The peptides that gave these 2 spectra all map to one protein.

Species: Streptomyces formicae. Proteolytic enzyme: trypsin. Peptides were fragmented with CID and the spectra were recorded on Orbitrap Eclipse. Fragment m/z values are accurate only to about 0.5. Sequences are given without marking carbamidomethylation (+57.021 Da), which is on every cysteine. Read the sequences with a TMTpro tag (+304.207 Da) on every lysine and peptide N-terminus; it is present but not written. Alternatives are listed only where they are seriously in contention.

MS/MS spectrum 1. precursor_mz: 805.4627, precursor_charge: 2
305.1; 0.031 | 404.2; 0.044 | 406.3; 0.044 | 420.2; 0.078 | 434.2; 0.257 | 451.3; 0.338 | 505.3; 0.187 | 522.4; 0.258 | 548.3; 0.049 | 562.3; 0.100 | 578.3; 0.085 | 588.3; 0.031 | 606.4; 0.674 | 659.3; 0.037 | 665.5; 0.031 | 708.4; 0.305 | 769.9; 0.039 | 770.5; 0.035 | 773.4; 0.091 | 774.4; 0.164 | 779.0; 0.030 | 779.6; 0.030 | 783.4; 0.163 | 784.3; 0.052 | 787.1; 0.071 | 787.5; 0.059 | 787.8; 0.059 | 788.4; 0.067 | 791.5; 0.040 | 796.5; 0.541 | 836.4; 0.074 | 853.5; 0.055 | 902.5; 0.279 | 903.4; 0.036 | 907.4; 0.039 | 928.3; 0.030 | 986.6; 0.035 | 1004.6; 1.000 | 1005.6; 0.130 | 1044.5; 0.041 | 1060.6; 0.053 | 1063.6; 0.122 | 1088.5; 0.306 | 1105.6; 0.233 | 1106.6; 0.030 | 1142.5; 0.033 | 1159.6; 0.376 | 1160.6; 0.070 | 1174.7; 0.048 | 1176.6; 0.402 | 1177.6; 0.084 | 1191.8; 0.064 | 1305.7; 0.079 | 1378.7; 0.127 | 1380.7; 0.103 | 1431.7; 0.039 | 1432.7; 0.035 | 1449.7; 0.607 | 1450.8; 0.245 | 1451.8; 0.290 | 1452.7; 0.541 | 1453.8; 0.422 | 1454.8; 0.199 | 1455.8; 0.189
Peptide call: EATPAQWAK - 0.99
Fragment ions:
a1 406.3
b1 434.2
y1 451.3
b2 505.3
y2 522.4
a3 578.3
b3-H2O 588.3
b3 606.4
y3 708.4
b5 774.4
precursor-H2O++ 796.5
y4 836.4
b6 902.5
b6 M+1 903.4
y5 907.4
y6-H2O 986.6
y6 1004.6
y6 M+1 1005.6
a7 1060.6
b7 1088.5
y7 1105.6
y7 M+1 1106.6
b8-NH3 1142.5
b8 1159.6
b8 M+1 1160.6
y8 1176.6
y8 M+1 1177.6

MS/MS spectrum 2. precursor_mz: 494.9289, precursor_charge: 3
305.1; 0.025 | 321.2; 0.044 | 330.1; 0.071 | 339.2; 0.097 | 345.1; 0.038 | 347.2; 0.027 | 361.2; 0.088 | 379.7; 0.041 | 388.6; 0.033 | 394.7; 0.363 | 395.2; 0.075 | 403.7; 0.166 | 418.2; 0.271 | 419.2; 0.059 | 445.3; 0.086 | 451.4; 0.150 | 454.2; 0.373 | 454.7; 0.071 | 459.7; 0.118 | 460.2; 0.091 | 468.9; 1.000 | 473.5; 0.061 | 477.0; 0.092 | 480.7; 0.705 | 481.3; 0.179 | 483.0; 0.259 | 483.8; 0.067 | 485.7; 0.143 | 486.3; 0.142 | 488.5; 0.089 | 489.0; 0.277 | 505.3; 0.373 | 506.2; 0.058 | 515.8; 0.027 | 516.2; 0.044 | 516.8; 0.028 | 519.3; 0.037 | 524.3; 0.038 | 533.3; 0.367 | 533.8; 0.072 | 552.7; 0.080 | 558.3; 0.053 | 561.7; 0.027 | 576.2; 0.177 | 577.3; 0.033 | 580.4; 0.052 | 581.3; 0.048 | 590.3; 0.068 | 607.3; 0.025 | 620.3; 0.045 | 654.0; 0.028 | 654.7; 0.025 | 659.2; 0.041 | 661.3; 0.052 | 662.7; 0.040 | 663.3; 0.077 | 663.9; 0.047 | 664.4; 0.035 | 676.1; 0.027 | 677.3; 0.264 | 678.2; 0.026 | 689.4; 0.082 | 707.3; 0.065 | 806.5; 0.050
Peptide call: DVTSVTASGGER - 0.99
Fragment ions:
y7++ 339.2
y3 361.2
y4 418.2
y4 M+1 419.2
b6-H2O++ 445.3
b6++ 454.2
b7-H2O++ 480.7
y10++ 483.0
precursor-H2O+++ 489.0
y5 505.3
y5 M+1 506.2
b2 519.3
b8++ 533.3
y6 576.2
y6 M+1 577.3
b3 620.3
y7 677.3
y7 M+1 678.2
b4-H2O 689.4
b4 707.3
b5 806.5

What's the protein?
DNA-directed RNA polymerase specialized sigma24 family protein (KY5_2215, A0A291Q6W4).

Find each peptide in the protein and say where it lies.
EATPAQWAK (497-505), DVTSVTASGGER (607-618).

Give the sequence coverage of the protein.
Coverage: 21 of 650 residues, 3%.